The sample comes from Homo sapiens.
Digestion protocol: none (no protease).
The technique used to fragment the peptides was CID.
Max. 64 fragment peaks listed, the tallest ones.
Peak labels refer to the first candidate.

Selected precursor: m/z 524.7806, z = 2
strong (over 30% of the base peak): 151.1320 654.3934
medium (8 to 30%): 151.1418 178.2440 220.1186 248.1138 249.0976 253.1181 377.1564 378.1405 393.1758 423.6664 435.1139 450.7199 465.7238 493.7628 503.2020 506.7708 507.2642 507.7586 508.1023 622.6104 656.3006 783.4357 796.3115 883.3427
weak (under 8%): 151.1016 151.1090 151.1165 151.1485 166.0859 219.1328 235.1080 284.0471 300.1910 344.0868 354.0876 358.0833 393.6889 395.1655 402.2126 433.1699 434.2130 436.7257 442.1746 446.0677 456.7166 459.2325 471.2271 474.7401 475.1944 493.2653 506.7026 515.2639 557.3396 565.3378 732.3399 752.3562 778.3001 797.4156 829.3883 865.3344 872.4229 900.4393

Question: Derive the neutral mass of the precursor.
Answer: 1047.547 Da, found by subtracting 1.00728 from the m/z and multiplying the difference by 2.

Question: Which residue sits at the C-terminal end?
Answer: Leucine or isoleucine (L/I)

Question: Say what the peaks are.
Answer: [(300.1910, "y3 +PAL"), (557.3396, "y5 +RT"), (654.3934, "y6 +P"), (783.4357, "y7 +E"), (395.1655, "b3 +QHE"), (459.2325, "b8++"), (248.1138, "b2-H2O"), (249.0976, "b2-NH3"), (377.1564, "b3-H2O"), (378.1405, "b3-NH3"), (475.1944, "b4-NH3"), (732.3399, "b6-NH3"), (829.3883, "b7-NH3"), (900.4393, "b8-NH3"), (450.7199, "b8-NH3++")]

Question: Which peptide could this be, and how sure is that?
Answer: QHEPRTPAL (0.99)

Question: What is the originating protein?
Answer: BBSome complex member BBS1 (BBS1, Q8NFJ9), residues 96 to 104.

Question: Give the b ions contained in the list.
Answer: b3 and b8.